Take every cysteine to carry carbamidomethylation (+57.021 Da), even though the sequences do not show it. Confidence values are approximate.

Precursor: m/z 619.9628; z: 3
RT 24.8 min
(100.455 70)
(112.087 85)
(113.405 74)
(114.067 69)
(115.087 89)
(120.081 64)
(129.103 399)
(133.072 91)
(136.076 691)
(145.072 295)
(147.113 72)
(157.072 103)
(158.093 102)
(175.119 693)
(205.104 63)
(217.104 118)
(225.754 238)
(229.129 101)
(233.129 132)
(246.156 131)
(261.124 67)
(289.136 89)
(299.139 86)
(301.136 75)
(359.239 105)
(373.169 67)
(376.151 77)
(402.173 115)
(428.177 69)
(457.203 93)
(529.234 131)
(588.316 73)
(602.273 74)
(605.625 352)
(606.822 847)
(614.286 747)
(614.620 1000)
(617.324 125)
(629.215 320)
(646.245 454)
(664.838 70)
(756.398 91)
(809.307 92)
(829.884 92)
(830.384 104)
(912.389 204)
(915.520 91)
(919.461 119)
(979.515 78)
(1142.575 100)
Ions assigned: {"R-NH3 immonium": 112.087, "Y immonium": 136.076, "y1-NH3": 158.093, "y1": 175.119, "y2-NH3": 229.129, "y2": 246.156, "y3": 359.239, "b3": 402.173, "y9++": 606.822, "precursor-NH3+++": 614.286, "precursor-NH3+++ isotope": 614.620, "y5": 617.324, "b5-NH3": 629.215, "b5": 646.245, "y6-NH3": 756.398, "b6": 809.307, "y13++": 829.884, "y13++ isotope": 830.384, "y7-NH3": 919.461}
Peptide: (+43.01)-RSDEDYLYREELAR (0.85)
Cleavages seen: 8 of 13
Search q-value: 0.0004
Protein match: NADPH--cytochrome P450 reductase (Por, P37040)
Measured neutral mass: 1856.867 Da
Residues the ladder does not order: S2-D3, E4-D5, L7-R9

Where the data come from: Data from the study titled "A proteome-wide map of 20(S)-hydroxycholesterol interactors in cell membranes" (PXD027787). Source species: Mus musculus. Recorded for this sample: strain: NIH3T3; material: cell lysate; extract: biotinylated 20(S)-hydroxycholesterol probe pulldown. Proteolytic enzyme: trypsin. The experiment used HCD for fragmentation.